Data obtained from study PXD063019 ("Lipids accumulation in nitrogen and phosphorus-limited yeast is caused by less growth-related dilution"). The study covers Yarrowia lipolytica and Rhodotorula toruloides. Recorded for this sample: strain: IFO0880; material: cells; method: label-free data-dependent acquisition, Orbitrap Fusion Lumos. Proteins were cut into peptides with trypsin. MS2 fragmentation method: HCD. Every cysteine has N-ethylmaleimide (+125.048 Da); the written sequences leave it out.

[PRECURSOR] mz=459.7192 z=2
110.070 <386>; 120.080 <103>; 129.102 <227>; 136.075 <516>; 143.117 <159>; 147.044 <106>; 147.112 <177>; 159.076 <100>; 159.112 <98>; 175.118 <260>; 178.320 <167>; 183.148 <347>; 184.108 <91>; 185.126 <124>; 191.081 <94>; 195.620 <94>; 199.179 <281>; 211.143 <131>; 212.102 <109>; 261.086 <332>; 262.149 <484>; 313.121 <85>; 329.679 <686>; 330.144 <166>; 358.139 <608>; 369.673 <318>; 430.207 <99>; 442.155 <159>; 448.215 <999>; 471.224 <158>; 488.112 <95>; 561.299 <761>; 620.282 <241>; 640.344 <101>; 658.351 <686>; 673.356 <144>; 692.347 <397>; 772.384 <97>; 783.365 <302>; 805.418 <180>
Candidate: YN[Ammonia-loss]PLGESR, 70%
Precursor neutral mass: 917.424 Da
Identified fragments: y1 (175.118); y2 (262.149); y4 (448.215); y5 (561.299); y6 (658.351); y6 2+ (329.679); b2 (261.086); b3 (358.139); b4 (471.224); y4-H2O (430.207); y6-H2O (640.344); y7-NH3 2+ (369.673); a3 (330.144); internal PL-CO (183.148); internal PL (211.143); Imm-Y (136.075)